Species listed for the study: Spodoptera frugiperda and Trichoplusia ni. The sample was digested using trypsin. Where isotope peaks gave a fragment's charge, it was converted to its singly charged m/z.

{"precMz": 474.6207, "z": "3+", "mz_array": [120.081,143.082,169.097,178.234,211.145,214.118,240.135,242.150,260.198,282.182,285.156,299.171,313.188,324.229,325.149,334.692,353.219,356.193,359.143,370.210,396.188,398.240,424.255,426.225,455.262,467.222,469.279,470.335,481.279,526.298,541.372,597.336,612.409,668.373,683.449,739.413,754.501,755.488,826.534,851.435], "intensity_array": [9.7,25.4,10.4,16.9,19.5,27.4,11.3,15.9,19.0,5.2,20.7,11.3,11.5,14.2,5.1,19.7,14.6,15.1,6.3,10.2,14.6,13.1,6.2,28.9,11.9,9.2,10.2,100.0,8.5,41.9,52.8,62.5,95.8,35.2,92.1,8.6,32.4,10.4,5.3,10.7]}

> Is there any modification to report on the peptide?
No reportable modification.

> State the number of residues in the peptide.
The peptide has 16 residues.

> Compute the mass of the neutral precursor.
1420.840 Da, i.e. (m/z − 1.00728) × 3.

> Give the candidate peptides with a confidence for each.
LQAAAAAAAAAAPLLK
Confidence: secure, 99%
Alternatives: none

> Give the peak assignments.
{"470.335": "y4", "612.409": "y6", "683.449": "y7", "597.336": "b7", "541.372": "y5", "526.298": "b6", "668.373": "b8", "214.118": "int. AAA", "143.082": "int. AA", "285.156": "int. AAAA", "211.145": "int. PL", "260.198": "y2", "242.150": "b2", "353.219": "int. AAPL", "324.229": "int. PLL", "455.262": "b5", "313.188": "b3", "240.135": "int. AAP", "169.097": "int. AP", "739.413": "b9", "282.182": "int. APL"}

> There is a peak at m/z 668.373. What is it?
m/z 668.373 is b8: the first 8 residues (LQAAAAAA), charge 1+.

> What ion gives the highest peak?
m/z 470.335 = y4; the last 4 residues (PLLK), charge 1+.

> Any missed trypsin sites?
None present.